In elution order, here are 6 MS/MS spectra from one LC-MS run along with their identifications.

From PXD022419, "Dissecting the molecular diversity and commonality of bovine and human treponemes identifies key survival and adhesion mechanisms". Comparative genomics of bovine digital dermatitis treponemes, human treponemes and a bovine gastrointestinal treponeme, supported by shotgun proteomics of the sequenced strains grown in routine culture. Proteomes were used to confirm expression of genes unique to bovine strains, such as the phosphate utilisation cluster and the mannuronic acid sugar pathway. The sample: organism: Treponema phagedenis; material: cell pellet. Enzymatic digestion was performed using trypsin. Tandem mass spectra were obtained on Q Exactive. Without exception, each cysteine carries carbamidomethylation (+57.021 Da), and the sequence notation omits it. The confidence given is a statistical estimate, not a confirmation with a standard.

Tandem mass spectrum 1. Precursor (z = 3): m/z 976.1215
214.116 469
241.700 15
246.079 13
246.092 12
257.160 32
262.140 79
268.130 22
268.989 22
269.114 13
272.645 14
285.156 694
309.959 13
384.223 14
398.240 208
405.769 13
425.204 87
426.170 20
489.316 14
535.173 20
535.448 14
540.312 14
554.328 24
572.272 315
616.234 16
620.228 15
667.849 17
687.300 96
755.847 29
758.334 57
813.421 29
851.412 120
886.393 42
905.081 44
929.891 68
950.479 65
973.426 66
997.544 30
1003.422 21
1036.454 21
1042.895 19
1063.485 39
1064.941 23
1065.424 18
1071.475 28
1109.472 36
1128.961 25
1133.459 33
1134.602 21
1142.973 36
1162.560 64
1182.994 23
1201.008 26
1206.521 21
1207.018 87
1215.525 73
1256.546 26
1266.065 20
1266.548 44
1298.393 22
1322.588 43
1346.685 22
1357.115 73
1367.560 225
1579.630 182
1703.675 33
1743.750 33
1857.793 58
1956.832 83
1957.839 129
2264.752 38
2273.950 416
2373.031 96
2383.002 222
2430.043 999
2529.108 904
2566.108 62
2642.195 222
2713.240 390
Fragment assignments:
| m/z | ion |
|---|---|
| 214.116 | b2 |
| 257.160 | a3 |
| 262.140 | y2 |
| 268.130 | b3-NH3 |
| 285.156 | b3 |
| 398.240 | b4 |
| 425.204 | y3 |
| 554.328 | b6 |
| 572.272 | y4 |
| 687.300 | y5 |
| 758.334 | y6 |
| 886.393 | y8 |
| 905.081 | y25+++ |
| 973.426 | y9 |
| 1128.961 | y20-NH3++ |
| 1133.459 | y10 |
| 1206.521 | y22-H2O++ |
| 1207.018 | y22-NH3++ |
| 1215.525 | y22++ |
| 1256.546 | y23-NH3++ |
| 1357.115 | y25++ |
| 1367.560 | y12 |
| 1579.630 | y14 |
| 2273.950 | y20 |
| 2373.031 | y21 |
| 2430.043 | y22 |
| 2529.108 | y23 |
| 2642.195 | y24 |
| 2713.240 | y25 |
Best candidate: NVAIVGVGSQERHPDSFCSGAADFYDK (near certain, 99%)
Formula: C126H188N36O43S
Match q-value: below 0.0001

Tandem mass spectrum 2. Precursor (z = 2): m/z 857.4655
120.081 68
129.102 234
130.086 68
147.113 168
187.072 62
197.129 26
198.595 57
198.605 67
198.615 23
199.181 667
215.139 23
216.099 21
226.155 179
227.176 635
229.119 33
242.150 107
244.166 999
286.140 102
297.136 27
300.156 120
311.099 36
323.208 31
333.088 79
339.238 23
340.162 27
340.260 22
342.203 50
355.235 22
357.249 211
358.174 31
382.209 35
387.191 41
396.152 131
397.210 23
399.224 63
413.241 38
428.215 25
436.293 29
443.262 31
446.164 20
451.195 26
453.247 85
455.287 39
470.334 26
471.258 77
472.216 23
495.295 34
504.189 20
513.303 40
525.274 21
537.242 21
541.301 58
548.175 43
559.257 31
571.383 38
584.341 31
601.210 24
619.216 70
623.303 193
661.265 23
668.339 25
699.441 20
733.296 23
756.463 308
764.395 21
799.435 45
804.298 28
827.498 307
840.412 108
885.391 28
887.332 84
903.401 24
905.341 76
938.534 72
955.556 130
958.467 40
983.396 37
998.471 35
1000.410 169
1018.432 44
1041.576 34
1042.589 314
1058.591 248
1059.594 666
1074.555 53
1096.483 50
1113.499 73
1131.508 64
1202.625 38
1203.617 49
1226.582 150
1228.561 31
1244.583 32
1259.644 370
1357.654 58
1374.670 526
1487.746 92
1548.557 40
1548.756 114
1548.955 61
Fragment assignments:
| m/z | ion |
|---|---|
| 129.102 | y1-H2O |
| 130.086 | y1-NH3 |
| 147.113 | y1 |
| 197.129 | internal TI-H2O |
| 199.181 | a2 |
| 215.139 | internal TI |
| 216.099 | internal SQ |
| 226.155 | y2-H2O |
| 227.176 | b2 |
| 229.119 | internal ID |
| 244.166 | y2 |
| 286.140 | internal IDG |
| 333.088 | internal DGC |
| 339.238 | y3-H2O |
| 340.260 | b3 |
| 342.203 | internal LID |
| 357.249 | y3 |
| 358.174 | internal AGQT |
| 399.224 | internal LIDG |
| 455.287 | b4 |
| 470.334 | y4 |
| 571.383 | y5 |
| 699.441 | y6 |
| 756.463 | y7 |
| 827.498 | y8 |
| 938.534 | y9-NH3 |
| 955.556 | y9 |
| 958.467 | b9 |
| 998.471 | b10-NH3 |
| 1042.589 | y10 |
| 1202.625 | y11 |
| 1226.582 | b12-H2O |
| 1244.583 | b12 |
| 1259.644 | y12 |
| 1374.670 | y13 |
| 1487.746 | y14 |
Best candidate: LLIDGCSQAGQTIIPK (near certain, 99%)
Formula: C74H128N20O24S
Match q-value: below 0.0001
Likely co-fragmented peptide: GELQLIPPKLPESYK (2+), giving b2 187.072, b3 300.156, y3 397.210, b4 428.215, b5 541.301, y5 623.303, y9 1058.591

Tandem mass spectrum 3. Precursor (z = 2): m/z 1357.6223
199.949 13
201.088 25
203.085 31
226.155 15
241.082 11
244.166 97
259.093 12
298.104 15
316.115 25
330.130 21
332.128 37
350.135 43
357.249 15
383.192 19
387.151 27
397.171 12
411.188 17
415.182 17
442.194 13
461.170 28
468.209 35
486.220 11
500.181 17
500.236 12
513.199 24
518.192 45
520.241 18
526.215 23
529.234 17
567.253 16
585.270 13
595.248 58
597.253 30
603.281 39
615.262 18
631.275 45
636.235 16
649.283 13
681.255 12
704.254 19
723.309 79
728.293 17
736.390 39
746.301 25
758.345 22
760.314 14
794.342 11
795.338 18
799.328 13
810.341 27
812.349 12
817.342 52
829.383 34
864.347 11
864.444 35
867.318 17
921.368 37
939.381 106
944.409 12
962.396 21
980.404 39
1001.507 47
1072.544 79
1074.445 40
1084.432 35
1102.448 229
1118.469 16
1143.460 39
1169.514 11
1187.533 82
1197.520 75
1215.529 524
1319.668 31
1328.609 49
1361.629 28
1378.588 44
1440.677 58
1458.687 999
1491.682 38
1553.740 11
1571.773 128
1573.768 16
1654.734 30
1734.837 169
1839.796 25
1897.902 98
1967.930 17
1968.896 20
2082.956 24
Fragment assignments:
| m/z | ion |
|---|---|
| 201.088 | internal AE |
| 203.085 | b2 |
| 226.155 | y2-H2O |
| 241.082 | internal EE-H2O |
| 244.166 | y2 |
| 259.093 | internal EE |
| 298.104 | internal EEG-H2O |
| 316.115 | internal EEG |
| 330.130 | internal AEE |
| 332.128 | b3 |
| 350.135 | internal DAY |
| 357.249 | y3 |
| 387.151 | internal AEEG |
| 415.182 | internal EGID |
| 461.170 | b4 |
| 500.181 | b5-H2O |
| 513.199 | internal DAYY |
| 518.192 | b5 |
| 595.248 | internal PSSDAH |
| 603.281 | a6 |
| 631.275 | b6 |
| 728.293 | b7-H2O |
| 736.390 | y6 |
| 746.301 | b7 |
| 799.328 | b8-H2O |
| 817.342 | b8 |
| 864.444 | y7 |
| 962.396 | b9-H2O |
| 980.404 | b9 |
| 1001.507 | y8 |
| 1072.544 | y9 |
| 1143.460 | b10 |
| 1361.629 | y12 |
| 1440.677 | y13-H2O |
| 1458.687 | y13 |
| 1571.773 | y14 |
| 1734.837 | y15 |
| 1897.902 | y16 |
Best candidate: MAEEGIDAYYIPSSDAHQSEYLPK (near certain, 99%)
Formula: C120H176N28O42S
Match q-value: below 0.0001

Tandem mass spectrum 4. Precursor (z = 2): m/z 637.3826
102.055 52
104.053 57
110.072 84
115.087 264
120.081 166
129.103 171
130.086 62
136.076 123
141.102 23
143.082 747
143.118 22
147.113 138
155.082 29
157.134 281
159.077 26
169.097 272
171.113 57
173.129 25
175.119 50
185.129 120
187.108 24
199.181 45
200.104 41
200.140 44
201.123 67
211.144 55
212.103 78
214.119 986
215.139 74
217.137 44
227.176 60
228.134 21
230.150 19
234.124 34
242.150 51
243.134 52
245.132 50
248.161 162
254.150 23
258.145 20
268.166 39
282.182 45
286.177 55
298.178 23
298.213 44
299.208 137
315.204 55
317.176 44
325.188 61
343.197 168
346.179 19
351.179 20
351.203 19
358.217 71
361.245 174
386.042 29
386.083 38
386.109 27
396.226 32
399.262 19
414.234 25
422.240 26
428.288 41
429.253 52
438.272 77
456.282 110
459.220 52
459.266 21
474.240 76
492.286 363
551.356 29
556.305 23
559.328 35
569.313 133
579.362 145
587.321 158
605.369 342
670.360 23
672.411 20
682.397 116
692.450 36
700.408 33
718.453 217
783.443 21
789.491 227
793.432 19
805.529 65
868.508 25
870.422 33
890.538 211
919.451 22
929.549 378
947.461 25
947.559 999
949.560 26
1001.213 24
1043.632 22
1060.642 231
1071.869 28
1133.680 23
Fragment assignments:
| m/z | ion |
|---|---|
| 104.053 | immonium M |
| 115.087 | a2 |
| 129.103 | y1-H2O |
| 130.086 | y1-NH3 |
| 143.082 | b2 |
| 143.118 | internal LG-CO |
| 147.113 | y1 |
| 157.134 | internal AL-CO |
| 159.077 | internal GT |
| 171.113 | internal LG |
| 185.129 | internal AL |
| 199.181 | internal II-CO |
| 214.119 | b3 |
| 215.139 | internal LT |
| 217.137 | internal IM-CO |
| 227.176 | internal II |
| 230.150 | y2-H2O |
| 242.150 | internal ALG |
| 245.132 | internal IM |
| 248.161 | y2 |
| 268.166 | internal TAI-H2O |
| 286.177 | internal TAI |
| 298.213 | internal AII |
| 343.197 | internal ALGT |
| 346.179 | internal MLT |
| 358.217 | internal IIM |
| 361.245 | y3 |
| 399.262 | internal TAII |
| 429.253 | internal AIIM |
| 459.266 | internal IMLT |
| 492.286 | y4 |
| 556.305 | b7 |
| 605.369 | y5 |
| 718.453 | y6 |
| 789.491 | y7 |
| 890.538 | y8 |
| 929.549 | y9-H2O |
| 947.559 | y9 |
| 1060.642 | y10 |
Best candidate: AAALGTAIIMLTK (near certain, 99%)
Formula: C57H104N14O16S
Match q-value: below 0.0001

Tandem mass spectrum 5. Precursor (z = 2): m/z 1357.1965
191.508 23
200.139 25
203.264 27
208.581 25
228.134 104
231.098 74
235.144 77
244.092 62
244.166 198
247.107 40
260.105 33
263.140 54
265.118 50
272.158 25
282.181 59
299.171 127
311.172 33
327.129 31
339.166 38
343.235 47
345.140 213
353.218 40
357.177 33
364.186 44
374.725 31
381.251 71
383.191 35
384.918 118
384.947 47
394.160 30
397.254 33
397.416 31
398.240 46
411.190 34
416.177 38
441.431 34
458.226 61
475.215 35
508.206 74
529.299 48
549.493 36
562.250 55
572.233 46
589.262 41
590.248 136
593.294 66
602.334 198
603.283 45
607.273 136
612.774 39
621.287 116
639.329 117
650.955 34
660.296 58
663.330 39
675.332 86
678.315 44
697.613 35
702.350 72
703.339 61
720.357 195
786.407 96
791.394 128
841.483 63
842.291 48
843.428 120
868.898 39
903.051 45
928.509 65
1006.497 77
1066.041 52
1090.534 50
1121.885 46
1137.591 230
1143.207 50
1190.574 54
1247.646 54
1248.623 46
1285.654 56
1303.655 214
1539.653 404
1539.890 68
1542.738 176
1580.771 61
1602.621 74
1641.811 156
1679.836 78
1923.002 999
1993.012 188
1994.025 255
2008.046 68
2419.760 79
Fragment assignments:
| m/z | ion |
|---|---|
| 200.139 | internal NI-CO |
| 228.134 | internal NI |
| 231.098 | internal TE |
| 235.144 | a2 |
| 244.092 | internal EN |
| 244.166 | y2 |
| 247.107 | internal YT-H2O |
| 260.105 | internal MQ |
| 263.140 | b2 |
| 265.118 | internal YT |
| 282.181 | internal IAP |
| 299.171 | internal NIA |
| 327.129 | internal TEN-H2O |
| 339.166 | internal ENI-H2O |
| 343.235 | y3 |
| 345.140 | internal TEN |
| 353.218 | internal IAPA |
| 357.177 | internal ENI |
| 364.186 | b3 |
| 381.251 | internal PALV |
| 394.160 | internal YTE |
| 458.226 | internal TENI |
| 475.215 | b4-H2O |
| 508.206 | internal YTEN |
| 589.262 | b5-H2O |
| 590.248 | b5-NH3 |
| 602.334 | y5 |
| 607.273 | b5 |
| 702.350 | b6-H2O |
| 720.357 | b6 |
| 791.394 | b7 |
| 1137.591 | y10 |
| 1542.738 | y13 |
| 1641.811 | y14 |
| 1923.002 | y17 |
| 1994.025 | y18 |
Best candidate: VYTENIAPALVEEFGYTTIMQVPK (very likely, 90%)
Formula: C125H193N27O38S
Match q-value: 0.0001

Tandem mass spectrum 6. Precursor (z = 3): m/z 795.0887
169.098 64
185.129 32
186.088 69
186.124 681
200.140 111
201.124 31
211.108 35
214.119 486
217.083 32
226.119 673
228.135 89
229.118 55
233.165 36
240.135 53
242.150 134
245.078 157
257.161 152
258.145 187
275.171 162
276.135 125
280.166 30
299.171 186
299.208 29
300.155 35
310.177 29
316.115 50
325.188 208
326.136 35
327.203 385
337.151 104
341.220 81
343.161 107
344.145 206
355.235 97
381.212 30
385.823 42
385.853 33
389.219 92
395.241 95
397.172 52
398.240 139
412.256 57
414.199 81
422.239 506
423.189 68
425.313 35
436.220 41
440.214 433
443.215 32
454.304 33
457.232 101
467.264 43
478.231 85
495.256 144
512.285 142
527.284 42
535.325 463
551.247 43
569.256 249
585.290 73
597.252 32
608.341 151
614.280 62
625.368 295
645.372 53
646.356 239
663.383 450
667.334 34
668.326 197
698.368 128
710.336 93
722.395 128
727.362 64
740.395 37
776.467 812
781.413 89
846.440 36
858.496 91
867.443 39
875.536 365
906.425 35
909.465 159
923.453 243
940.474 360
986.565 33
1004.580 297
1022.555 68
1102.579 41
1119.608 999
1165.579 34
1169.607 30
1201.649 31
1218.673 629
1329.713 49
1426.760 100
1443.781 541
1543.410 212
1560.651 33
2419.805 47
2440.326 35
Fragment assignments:
| m/z | ion |
|---|---|
| 185.129 | internal LA |
| 186.088 | internal AN |
| 186.124 | a2 |
| 200.140 | internal NI-CO |
| 201.124 | internal ID-CO |
| 214.119 | b2 |
| 217.083 | internal DE-CO |
| 226.119 | internal PQ |
| 228.135 | internal NI |
| 229.118 | internal ID |
| 242.150 | internal LQ |
| 245.078 | internal DE |
| 257.161 | y2-H2O |
| 258.145 | y2-NH3 |
| 275.171 | y2 |
| 276.135 | internal FQ |
| 299.171 | internal LAN |
| 299.208 | a3 |
| 300.155 | internal IDA |
| 310.177 | b3-NH3 |
| 316.115 | internal DAE |
| 325.188 | internal PQV |
| 326.136 | internal VDE-H2O |
| 327.203 | b3 |
| 341.220 | internal VLQ |
| 343.161 | internal NID |
| 344.145 | internal VDE |
| 355.235 | internal LQL |
| 381.212 | b4-NH3 |
| 389.219 | internal QLF |
| 398.240 | b4 |
| 412.256 | internal LANI |
| 414.199 | internal ANID |
| 422.239 | y3 |
| 440.214 | internal PQVD |
| 443.215 | internal VDEV |
| 454.304 | internal VLQL |
| 457.232 | internal DEVL |
| 495.256 | b5-NH3 |
| 512.285 | b5 |
| 535.325 | y4 |
| 569.256 | internal PQVDE |
| 608.341 | b6-NH3 |
| 625.368 | b6 |
| 646.356 | y5-NH3 |
| 663.383 | y5 |
| 668.326 | internal PQVDEV |
| 722.395 | y12++ |
| 740.395 | b7 |
| 776.467 | y6 |
| 875.536 | y7 |
| 923.453 | b9-NH3 |
| 940.474 | b9 |
| 986.565 | y8-H2O |
| 1004.580 | y8 |
| 1102.579 | y9-NH3 |
| 1119.608 | y9 |
| 1165.579 | b11 |
| 1201.649 | y10-NH3 |
| 1218.673 | y10 |
| 1329.713 | y11-NH3 |
| 1426.760 | y12-NH3 |
| 1443.781 | y12 |
Best candidate: NVLANIDAEPQVDEVLQLFQK (near certain, 99%)
Formula: C106H171N27O35
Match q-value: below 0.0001